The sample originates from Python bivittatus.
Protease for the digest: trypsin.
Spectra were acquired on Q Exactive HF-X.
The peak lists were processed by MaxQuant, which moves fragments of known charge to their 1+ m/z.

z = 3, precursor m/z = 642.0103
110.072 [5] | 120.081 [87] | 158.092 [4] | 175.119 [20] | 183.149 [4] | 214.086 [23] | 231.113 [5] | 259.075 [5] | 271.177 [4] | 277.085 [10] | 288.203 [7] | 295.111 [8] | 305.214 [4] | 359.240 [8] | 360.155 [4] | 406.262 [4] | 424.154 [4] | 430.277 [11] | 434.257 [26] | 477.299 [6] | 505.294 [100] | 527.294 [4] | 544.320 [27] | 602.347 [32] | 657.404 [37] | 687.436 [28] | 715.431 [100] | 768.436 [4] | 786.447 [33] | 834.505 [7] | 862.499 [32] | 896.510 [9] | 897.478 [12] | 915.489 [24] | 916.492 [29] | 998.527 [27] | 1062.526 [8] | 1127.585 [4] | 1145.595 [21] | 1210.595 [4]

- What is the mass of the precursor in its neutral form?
  It is 1923.009 Da, since (m/z − 1.00728) × 3 gives that value.

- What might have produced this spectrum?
  [+304.2071]-EAPIFM[+15.9949]EELNAALR
Confidence: 99%

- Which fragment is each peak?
  175.119 (y1); 288.203 (y2); 359.240 (y3); 430.277 (y4); 544.320 (y5); 657.404 (y6); 786.447 (y7); 915.489 (y8); 1062.526 (y9); 434.257 (b1); 505.294 (b2); 602.347 (b3); 715.431 (b4); 862.499 (b5); 158.092 (y1-NH3); 271.177 (y2-NH3); 527.294 (y5-NH3); 768.436 (y7-H2O); 897.478 (y8-H2O); 998.527 (y9-CH4SO); 1145.595 (y10-CH4SO); 406.262 (a1); 477.299 (a2); 687.436 (a4); 834.505 (a5); 259.075 (internal-M[+15.9949]E-H2O); 277.085 (internal-M[+15.9949]E); 295.111 (internal-FM[+15.9949]); 424.154 (internal-FM[+15.9949]E); 120.081 (imm(F)); 305.214 (tag ion)

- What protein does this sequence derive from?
  Catenin alpha-3 (CTNNA3, A0A9F2R4X3), residues 80 to 93.

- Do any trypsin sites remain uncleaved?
  There are none.

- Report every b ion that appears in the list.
  b1, b2, b3, b4 and b5.

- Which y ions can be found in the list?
  y1, y2, y3, y4, y5, y6, y7, y8 and y9.